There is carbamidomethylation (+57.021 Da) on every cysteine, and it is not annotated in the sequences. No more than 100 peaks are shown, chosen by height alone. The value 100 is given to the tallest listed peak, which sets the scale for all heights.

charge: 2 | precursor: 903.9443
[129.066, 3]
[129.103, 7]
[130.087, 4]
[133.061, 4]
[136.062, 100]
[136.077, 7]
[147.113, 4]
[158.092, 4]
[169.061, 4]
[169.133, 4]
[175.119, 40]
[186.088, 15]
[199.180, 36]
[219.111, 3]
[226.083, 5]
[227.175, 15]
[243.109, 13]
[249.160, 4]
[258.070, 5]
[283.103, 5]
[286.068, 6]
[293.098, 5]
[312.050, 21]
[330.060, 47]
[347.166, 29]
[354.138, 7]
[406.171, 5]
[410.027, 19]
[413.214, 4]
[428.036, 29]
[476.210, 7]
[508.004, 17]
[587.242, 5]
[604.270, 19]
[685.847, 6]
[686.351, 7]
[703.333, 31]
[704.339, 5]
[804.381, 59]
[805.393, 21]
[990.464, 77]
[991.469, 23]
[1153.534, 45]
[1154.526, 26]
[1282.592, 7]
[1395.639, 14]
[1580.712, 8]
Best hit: LIGQNQYWTVQEGDR 99%
Theoretical neutral mass: 1805.8697 Da
Mass error: +2.4 ppm
Backbone bonds with an ion: 10 of 14
Assignments: 175.12 (y1+); 347.17 (y3+); 476.21 (y4+); 604.27 (y5+); 703.33 (y6+); 804.38 (y7+); 990.46 (y8+); 1153.53 (y9+); 1395.64 (y11+); 1580.71 (y13+); 227.18 (b2+); 158.09 (y1-NH3+); 587.24 (y5-NH3+); 199.18 (a2+); 186.09 (internal GQ); 243.11 (internal QN); 406.17 (internal NQY); 413.21 (internal IGQN); 136.08 (Y immonium); 704.34 (y6+ 13C); 991.47 (y8+ 13C)

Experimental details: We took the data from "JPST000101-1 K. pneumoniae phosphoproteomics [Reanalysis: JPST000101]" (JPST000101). Sample from Klebsiella pneumoniae. Enzymatic digestion was performed using trypsin. Recorded on TripleTOF 5600.